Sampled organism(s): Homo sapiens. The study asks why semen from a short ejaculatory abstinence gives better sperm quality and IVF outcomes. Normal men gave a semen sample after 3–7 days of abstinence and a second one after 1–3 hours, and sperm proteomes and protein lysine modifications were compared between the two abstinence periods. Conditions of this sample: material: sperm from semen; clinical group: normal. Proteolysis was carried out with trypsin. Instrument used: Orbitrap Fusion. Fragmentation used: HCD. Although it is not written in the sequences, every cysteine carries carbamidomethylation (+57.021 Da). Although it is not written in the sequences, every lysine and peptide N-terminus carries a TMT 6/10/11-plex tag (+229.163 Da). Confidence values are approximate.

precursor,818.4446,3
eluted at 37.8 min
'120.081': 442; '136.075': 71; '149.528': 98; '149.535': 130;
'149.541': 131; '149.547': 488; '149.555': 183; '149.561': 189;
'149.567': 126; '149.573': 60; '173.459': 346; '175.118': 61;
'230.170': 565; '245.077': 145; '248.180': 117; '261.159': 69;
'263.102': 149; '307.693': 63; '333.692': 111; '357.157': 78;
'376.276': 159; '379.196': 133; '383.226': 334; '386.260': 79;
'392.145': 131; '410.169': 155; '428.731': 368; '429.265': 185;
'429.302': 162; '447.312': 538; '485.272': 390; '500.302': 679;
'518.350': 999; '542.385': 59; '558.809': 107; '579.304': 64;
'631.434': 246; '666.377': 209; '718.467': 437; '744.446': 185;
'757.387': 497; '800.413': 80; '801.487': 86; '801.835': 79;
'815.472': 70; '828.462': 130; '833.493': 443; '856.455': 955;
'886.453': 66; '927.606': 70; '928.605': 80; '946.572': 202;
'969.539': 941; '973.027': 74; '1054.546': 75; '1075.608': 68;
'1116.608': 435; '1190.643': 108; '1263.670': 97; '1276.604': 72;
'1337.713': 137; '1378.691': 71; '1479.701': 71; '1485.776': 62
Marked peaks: y2 (447.312), y3 (518.350), y4 (631.434), y5 (718.467), y6 (833.493), y7 (946.572), y9 (1190.643), y10 (1337.713), b2 (429.265), b3 (500.302), b5 (757.387), b6 (856.455), b7 (969.539), b8 (1116.608), b9 (1263.670), b10 (1378.691), y2-H2O (429.302), a6 (828.462), DE internal (245.077), LF internal (261.159), FD internal (263.102), PCV internal (357.157), FDE internal (392.145), FFD internal (410.169), IAK internal (542.385), imm. F (120.081), intact tag (230.170)
Proposed sequence: QAAPCVLFFDELDSIAKA (0.99)
PTMs: only the fixed ones
Chemical formula: C106[13C]8H179N23[15N]2O32S
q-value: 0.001
Source protein: Transitional endoplasmic reticulum ATPase (VCP, P55072)
Precursor neutral mass: 2452.312 Da
Termini: one end was not made by the enzyme